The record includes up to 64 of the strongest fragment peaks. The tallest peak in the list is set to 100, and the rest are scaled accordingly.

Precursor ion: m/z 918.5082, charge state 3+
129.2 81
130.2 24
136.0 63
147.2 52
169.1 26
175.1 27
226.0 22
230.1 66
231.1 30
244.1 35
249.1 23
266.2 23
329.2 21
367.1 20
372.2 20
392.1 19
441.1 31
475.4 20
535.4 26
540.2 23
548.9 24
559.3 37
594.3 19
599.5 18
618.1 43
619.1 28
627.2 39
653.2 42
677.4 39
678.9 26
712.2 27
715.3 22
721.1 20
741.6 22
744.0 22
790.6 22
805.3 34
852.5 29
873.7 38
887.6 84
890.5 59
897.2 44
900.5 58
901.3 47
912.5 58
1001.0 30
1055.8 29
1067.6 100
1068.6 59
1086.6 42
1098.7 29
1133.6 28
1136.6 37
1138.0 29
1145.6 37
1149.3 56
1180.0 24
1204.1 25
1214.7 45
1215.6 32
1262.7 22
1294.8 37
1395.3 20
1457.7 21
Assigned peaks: {"129.2": "y1-18", "230.1": "b2", "912.5": "precursor-18(3+)", "1149.3": "y21(2+)", "147.2": "y1", "1214.7": "y10", "1086.6": "y9", "627.2": "b6", "1215.6": "y10 isotope", "852.5": "b8-18", "678.9": "b13(2+)", "1204.1": "y22-18(2+)", "1262.7": "y23(2+)", "741.6": "y13-18(2+) or y20-18(3+)", "329.2": "b3"}
Putative peptide: TQVQGIKDEAALTAIKLNDENQLLK (prob. 0.90)
Modifications: none
Error: +2.1 ppm
Share of listed intensity explained: 27%
Bonds covered: 8 of 24
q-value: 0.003
Order not shown by the fragments: T1-Q2, G5-I6, K7-T13, A14-I15, L17-L24

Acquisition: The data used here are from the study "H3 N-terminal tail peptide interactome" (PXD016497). The sample was taken from Xenopus laevis. Conditions of this sample: material: egg extract; extract: biotinylated H3.3 N-terminal tail peptide pull-down, streptavidin beads. The protease here was trypsin. Acquisition details: instrument Orbitrap Fusion, fragmentation HCD. Fragments were measured at unit resolution, so match them within 0.5 m/z.